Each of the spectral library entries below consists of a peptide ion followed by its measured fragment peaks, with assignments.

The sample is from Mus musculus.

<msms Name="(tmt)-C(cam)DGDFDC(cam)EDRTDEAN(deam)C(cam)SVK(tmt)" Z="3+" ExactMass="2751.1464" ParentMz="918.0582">
<MZ>110.072 112.087 115.087 120.081 133.043 133.061 136.076 138.055 144.066 155.082 156.077 156.123 167.093 169.098 171.077 173.093 173.150 175.120 175.157 176.160 178.222 181.109 185.056 186.076 186.154 188.160 195.088 199.072 204.087 209.103 209.140 212.104 217.083 218.151 220.061 221.160 225.099 230.114 230.171 237.135 240.098 248.181 255.109 255.145 263.103 266.125 275.104 276.066 314.100 316.115 356.157 362.206 368.230 373.184 375.273 376.276 390.201 395.170 405.108 433.245 475.345 505.229 513.336 539.788 558.232 562.251 562.378 586.227 605.291 657.265 658.267 671.265 677.278 688.290 705.351 705.850 722.409 748.341 756.332 762.864 777.285 796.351 822.337 824.347 837.434 858.328 907.401 908.472 939.373 1037.514 1092.391 1099.405 1152.549 1211.433 1228.446 1252.565 1343.473 1354.488 1526.525 1659.675</MZ>
<relInt>70 3 4 10 12 4 8 10 4 4 6 3 3 3 5 7 6 4 3 9 5 3 4 3 8 13 5 3 3 7 5 5 6 4 4 3 5 4 100 7 3 8 5 27 4 5 3 8 3 3 4 15 3 7 3 61 12 3 5 6 9 30 3 4 3 4 10 6 3 4 6 5 44 9 3 4 16 8 3 3 5 4 3 8 8 4 6 8 32 6 5 4 3 4 5 5 6 3 4 4</relInt>
<ion>"" "immonium R-NH3" "" "immonium F" "immonium C(cam)" "" "" "" "" "" "" "" "" "" "" "" "" "" "" "" "" "" "" "" "" "" "" "" "" "" "" "" "" "" "" "" "" "" "cleaved tag" "" "" "" "" "" "" "" "" "" "" "internal-DEA" "" "a1" "" "internal-DRT" "" "y1" "b1" "" "internal-DC(cam)E" "" "y2" "b2" "" "" "" "b3" "y3" "" "" "" "" "" "b4" "" "y10(2+)" "y10(2+) 13C" "y4" "" "" "y11(2+)" "" "a5" "" "b5" "y5" "b12(2+)" "y13(2+)" "y6" "b6" "y7" "" "b7" "y8" "" "b8" "" "b9" "" "" ""</ion>
</msms>
Probability: 99%

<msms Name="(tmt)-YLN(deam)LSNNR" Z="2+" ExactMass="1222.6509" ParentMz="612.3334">
<MZ>110.072 112.087 115.087 120.081 133.044 136.076 143.118 149.045 156.077 158.093 167.056 171.077 171.113 173.129 173.150 175.120 186.153 195.077 197.104 201.124 203.122 208.072 210.088 212.104 213.088 221.085 225.099 229.119 229.168 230.171 237.124 238.083 239.096 239.115 240.135 241.092 248.181 253.167 255.109 258.145 269.125 272.136 285.011 286.010 287.007 289.163 299.063 301.059 326.147 336.119 340.199 346.974 355.071 357.067 357.226 365.239 369.153 369.662 376.277 386.180 393.235 411.237 417.035 418.996 420.993 428.262 473.213 490.238 506.319 527.331 531.263 548.326 586.297 603.323 621.346 630.359 705.286 711.388 718.351 722.313 729.429 734.431 803.455 821.467 831.434 835.397 850.444 892.491 921.483 922.428 975.455 993.467 995.493 1020.551 1051.521 1053.465 1068.545 1069.545 1092.535 1124.506</MZ>
<relInt>62 14 7 15 5 75 27 7 15 13 14 6 17 12 9 33 11 6 6 14 9 6 7 7 7 7 23 7 5 100 11 6 28 5 6 12 15 11 9 10 6 16 33 12 23 5 24 18 5 11 9 5 36 44 6 17 7 5 27 8 32 6 6 5 16 8 5 8 16 8 6 10 8 76 97 7 6 7 14 10 9 20 6 13 15 13 12 6 13 52 6 48 6 20 20 11 49 67 37 9</relInt>
<ion>"" "immonium R-NH3" "" "" "" "immonium Y" "" "" "" "y1-NH3" "" "" "" "" "" "y1" "" "" "" "" "" "" "" "" "" "" "" "" "" "cleaved tag" "" "" "" "" "" "" "" "" "" "" "" "y2-NH3" "" "" "" "y2" "" "" "" "" "" "" "" "" "" "a1" "" "" "" "y3-NH3" "b1" "" "" "" "" "" "y4-NH3" "y4" "b2" "" "" "" "y5-NH3" "y5" "b3" "" "" "" "y6" "" "" "b4" "b5-H2O" "b5" "y7" "" "" "" "" "" "" "" "" "" "" "" "" "" "" ""</ion>
</msms>
Probability: 99%